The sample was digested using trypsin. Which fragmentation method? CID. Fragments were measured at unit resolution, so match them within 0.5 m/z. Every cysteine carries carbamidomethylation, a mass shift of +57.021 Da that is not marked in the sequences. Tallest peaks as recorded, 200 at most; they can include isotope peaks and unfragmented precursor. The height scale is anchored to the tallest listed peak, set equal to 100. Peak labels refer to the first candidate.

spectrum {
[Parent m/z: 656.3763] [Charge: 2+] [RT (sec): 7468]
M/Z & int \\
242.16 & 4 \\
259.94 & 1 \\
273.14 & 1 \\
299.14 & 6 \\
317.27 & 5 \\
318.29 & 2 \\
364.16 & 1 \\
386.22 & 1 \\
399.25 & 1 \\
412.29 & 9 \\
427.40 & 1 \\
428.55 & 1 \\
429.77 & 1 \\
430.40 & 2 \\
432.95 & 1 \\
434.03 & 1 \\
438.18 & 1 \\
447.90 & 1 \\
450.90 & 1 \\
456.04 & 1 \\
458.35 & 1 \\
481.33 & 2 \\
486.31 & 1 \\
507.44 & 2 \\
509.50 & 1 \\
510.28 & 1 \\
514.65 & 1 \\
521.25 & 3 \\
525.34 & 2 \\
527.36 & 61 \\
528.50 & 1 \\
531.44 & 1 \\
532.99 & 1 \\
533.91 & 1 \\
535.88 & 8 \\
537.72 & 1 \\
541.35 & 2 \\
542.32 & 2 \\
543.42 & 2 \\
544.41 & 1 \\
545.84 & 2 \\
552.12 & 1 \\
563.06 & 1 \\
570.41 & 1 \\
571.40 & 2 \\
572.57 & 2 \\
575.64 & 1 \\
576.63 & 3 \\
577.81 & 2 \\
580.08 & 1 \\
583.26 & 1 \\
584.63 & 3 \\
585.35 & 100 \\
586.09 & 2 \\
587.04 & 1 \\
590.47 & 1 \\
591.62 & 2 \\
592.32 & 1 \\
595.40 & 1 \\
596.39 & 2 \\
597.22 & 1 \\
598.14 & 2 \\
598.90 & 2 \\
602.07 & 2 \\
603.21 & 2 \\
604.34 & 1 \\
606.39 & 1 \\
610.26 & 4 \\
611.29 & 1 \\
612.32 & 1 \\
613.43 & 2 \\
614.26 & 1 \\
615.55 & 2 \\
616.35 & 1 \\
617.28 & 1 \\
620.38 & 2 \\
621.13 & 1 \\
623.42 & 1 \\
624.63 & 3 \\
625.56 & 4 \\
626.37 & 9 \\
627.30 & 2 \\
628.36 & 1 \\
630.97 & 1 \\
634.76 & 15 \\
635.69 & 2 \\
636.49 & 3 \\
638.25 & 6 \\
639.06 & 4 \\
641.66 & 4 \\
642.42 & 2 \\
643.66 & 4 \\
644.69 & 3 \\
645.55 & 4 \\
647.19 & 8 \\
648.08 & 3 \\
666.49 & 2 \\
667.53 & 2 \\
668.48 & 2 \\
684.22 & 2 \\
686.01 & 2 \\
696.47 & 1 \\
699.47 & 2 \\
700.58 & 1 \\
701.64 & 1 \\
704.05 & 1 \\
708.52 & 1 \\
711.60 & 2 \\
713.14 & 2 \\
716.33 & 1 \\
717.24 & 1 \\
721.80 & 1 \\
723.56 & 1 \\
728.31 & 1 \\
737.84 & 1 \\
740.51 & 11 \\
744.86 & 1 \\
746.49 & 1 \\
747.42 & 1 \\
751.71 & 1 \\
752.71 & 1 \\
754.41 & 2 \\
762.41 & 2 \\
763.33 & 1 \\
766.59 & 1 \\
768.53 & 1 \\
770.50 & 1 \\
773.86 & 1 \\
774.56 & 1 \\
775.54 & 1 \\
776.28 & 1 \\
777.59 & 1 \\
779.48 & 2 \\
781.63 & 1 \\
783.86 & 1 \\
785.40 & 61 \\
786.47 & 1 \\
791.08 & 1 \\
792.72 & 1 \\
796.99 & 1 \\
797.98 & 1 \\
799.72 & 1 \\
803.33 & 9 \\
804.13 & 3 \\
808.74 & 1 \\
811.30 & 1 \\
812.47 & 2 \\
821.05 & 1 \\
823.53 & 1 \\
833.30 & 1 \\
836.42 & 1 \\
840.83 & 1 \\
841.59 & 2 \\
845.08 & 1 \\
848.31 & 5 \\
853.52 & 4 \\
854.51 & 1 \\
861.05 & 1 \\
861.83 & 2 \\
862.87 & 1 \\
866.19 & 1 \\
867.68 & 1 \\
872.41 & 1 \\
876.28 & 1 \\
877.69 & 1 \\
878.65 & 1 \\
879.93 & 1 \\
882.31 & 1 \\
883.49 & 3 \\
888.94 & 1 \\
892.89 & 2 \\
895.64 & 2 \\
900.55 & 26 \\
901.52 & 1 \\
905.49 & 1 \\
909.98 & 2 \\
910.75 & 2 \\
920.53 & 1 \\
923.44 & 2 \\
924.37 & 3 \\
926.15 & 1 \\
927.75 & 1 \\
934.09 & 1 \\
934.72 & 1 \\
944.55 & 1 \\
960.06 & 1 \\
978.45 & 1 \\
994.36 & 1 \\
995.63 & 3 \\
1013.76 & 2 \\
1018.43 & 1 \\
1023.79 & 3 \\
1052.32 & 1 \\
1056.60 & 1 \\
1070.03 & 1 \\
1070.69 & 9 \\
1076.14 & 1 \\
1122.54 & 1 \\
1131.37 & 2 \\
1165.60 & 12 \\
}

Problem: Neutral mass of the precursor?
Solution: 1310.738 Da, obtained as 2 × (m/z − 1.00728).

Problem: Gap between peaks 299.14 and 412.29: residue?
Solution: The gap comes to 113.15. The residue that fits is leucine or isoleucine (L/I), residue mass 113.08.

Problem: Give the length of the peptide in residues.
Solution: It contains 12 residues.

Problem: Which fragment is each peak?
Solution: y3 at 317.27 | y5 at 527.36 | y6 at 626.37 | y7 at 740.51 | y8 at 900.55 | y10 at 1070.69 | y10²⁺ at 535.88 | y11²⁺ at 585.35 | b3 at 299.14 | b4 at 412.29 | b7 at 785.40 | b11 at 1165.60 | y8-NH3 at 883.49 | y5+i at 528.50 | y6+i at 627.30 | b7+i at 786.47 | y8+i at 901.52

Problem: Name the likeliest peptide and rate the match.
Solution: (carb)-VVGLCNVPIGIK (90%)

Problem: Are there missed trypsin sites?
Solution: None were missed.

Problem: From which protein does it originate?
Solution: Probable 6-phospho-beta-glucosidase (licH, P46320), residues 168 to 179.